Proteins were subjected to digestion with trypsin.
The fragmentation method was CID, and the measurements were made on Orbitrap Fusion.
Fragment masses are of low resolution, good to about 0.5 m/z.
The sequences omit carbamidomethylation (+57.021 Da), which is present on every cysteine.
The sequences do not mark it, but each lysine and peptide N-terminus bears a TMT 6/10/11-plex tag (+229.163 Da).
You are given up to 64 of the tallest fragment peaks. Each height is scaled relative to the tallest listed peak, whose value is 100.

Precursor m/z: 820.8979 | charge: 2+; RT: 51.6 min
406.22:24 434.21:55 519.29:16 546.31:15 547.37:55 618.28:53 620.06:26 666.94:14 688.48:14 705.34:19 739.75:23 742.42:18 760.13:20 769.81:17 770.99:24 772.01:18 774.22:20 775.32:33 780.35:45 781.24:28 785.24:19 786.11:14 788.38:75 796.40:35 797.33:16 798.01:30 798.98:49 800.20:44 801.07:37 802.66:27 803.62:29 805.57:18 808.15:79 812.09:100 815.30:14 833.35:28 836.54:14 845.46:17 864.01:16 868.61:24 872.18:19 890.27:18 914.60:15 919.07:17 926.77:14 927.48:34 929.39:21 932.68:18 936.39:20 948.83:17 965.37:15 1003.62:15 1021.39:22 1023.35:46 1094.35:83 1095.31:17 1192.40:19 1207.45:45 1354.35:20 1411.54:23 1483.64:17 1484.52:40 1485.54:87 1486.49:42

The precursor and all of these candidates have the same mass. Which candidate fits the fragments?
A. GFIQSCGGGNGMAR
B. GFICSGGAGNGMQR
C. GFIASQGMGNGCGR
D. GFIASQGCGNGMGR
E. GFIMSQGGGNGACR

C, that is, GFIASQGMGNGCGR.

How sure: 99%
Assigned peaks: a2 = 406.22, b2 = 434.21, a3 = 519.29, b3 = 547.37, b4 = 618.28, y6 = 620.06, b5 = 705.34, y8 = 808.15, parent-H2O 2+ = 812.09, b6-H2O = 815.30, b6 = 833.35, b7 = 890.27, y9 = 936.39, b8 = 1021.39, y10 = 1023.35, y11 = 1094.35, y11 iso1 = 1095.31, b10 = 1192.40, y12 = 1207.45